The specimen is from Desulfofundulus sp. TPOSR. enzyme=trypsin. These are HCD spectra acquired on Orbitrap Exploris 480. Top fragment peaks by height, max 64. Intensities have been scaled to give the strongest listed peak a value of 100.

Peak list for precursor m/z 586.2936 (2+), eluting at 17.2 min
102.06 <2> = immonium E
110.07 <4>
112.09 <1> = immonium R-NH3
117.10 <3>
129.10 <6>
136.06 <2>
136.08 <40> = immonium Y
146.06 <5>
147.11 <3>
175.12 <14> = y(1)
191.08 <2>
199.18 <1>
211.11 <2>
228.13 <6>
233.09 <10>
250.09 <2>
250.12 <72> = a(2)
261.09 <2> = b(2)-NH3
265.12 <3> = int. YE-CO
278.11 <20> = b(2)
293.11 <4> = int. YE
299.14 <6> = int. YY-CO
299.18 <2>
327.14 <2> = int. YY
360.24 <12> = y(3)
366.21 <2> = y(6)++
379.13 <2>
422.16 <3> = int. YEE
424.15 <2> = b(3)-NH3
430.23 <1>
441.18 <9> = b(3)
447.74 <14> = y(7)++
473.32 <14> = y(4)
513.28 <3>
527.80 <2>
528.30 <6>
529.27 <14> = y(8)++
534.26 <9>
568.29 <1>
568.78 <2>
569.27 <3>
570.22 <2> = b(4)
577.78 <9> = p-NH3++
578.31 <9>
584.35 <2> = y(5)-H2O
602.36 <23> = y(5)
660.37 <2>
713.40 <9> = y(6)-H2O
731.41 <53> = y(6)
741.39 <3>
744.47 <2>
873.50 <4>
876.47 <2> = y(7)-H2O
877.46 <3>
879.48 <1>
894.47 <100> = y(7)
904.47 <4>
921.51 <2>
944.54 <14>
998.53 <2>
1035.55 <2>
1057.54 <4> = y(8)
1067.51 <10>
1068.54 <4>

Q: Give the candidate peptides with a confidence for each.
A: NYYEEIGKR, 99%

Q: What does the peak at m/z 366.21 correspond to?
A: The ion y(6)++ gives the peak at m/z 366.21; it corresponds to the last 6 residues (EEIGKR), charge 2+.

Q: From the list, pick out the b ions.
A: b2, b3 and b4.

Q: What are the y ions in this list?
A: y1, y3, y4, y5, y6, y7 and y8.